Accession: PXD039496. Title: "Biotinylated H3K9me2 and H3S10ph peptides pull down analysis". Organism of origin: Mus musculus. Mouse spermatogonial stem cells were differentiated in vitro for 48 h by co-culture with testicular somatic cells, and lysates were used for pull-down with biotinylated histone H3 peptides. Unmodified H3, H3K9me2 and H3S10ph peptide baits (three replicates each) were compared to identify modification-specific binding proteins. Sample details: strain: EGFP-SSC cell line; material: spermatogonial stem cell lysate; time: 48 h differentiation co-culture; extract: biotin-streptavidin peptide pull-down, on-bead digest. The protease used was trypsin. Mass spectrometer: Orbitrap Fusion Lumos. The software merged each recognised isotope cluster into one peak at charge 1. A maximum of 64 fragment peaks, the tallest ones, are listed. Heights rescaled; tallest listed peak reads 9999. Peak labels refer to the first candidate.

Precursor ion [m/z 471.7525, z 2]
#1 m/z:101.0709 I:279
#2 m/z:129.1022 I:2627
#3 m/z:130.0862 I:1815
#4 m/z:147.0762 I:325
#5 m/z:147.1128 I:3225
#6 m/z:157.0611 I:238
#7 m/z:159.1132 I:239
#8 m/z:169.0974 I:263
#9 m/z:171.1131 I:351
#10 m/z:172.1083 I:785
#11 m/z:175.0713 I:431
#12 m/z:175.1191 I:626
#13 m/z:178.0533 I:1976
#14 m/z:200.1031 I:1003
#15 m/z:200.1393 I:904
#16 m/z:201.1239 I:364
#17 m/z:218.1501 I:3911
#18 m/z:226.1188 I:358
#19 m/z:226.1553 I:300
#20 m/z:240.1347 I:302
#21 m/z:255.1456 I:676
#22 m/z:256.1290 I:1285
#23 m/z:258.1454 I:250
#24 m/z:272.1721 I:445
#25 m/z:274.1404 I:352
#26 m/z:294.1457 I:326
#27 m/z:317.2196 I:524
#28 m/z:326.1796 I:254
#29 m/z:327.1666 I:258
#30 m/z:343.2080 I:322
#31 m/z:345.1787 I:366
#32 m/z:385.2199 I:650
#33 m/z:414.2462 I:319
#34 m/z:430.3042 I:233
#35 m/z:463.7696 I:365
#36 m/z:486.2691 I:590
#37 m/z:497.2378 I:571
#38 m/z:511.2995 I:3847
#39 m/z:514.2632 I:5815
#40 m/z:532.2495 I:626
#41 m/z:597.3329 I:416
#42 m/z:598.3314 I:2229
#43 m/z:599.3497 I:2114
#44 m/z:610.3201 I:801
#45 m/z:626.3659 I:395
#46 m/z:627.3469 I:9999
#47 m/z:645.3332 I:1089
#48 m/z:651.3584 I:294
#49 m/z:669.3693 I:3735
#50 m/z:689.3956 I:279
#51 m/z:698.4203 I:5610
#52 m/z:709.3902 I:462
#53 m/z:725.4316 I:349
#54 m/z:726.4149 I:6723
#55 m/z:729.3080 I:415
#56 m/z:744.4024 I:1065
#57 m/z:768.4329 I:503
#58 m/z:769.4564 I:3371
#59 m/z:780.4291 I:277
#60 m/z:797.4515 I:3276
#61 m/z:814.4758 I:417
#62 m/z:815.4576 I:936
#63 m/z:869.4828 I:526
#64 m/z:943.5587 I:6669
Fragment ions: 147.0762 [a2], 157.0611 [b2-H2O], 175.0713 [b2], 175.1191 [y1], 255.1456 [y2-NH3], 256.1290 [b3-H2O], 272.1721 [y2], 274.1404 [b3], 326.1796 [y3-NH3], 327.1666 [b4-H2O], 343.2080 [y3], 345.1787 [b4], 414.2462 [y4], 511.2995 [y5], 598.3314 [y6], 651.3584 [y7-H2O], 669.3693 [y7], 768.4329 [y8]
Ranking:
1. SSVASPAAPR (confidence 99%)
PTMs: none
Formula: C39H67N13O14
Calculated mass: 941.4930 Da
Precursor error: -2.8 ppm
Intensity explained: 18%
Peptide ends: one end was not made by the enzyme